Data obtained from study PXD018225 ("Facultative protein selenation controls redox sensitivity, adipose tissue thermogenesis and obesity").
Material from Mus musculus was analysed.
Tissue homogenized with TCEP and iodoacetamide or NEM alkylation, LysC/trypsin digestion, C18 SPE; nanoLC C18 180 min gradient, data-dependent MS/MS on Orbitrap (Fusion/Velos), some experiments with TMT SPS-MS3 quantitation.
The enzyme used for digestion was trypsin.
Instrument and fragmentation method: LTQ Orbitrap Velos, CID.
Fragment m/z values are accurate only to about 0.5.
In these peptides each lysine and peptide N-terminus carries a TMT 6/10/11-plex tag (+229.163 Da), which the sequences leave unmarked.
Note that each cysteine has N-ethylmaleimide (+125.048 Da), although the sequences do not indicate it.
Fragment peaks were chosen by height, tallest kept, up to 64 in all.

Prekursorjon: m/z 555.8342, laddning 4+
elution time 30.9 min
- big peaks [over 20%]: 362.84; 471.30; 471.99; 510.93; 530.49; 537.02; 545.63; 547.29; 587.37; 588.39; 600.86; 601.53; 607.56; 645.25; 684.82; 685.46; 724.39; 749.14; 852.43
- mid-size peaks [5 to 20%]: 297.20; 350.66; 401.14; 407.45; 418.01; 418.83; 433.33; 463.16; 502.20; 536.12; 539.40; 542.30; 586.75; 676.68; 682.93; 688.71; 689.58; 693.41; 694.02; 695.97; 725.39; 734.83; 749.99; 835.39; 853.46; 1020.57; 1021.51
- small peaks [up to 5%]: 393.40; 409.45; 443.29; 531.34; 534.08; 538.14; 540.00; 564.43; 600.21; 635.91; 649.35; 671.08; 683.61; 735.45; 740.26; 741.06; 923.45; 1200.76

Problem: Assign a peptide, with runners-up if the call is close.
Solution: KLLQMQPAQHGEIIR (high)

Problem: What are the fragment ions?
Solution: 362.84: y6++, 401.14: y3, 407.45: b3++, 471.30: b4++, 510.93: y9++, 530.49: y4, 531.34: y4 isotope, 537.02: b5++, 545.63: b10+++ or y14+++, 587.37: y5 or b1, 600.86: b6++, 607.56: b12+++, 645.25: b13+++, 649.35: b7++, 682.93: b14+++, 684.82: b8++, 724.39: y6, 725.39: y6 isotope, 749.14: b9++, 835.39: y7-NH3, 852.43: y7, 853.46: y7 isotope, 923.45: y8, 1020.57: y9, 1021.51: y9 isotope, 1200.76: b6

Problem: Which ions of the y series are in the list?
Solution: y3, y4, y6, y7, y8 and y9.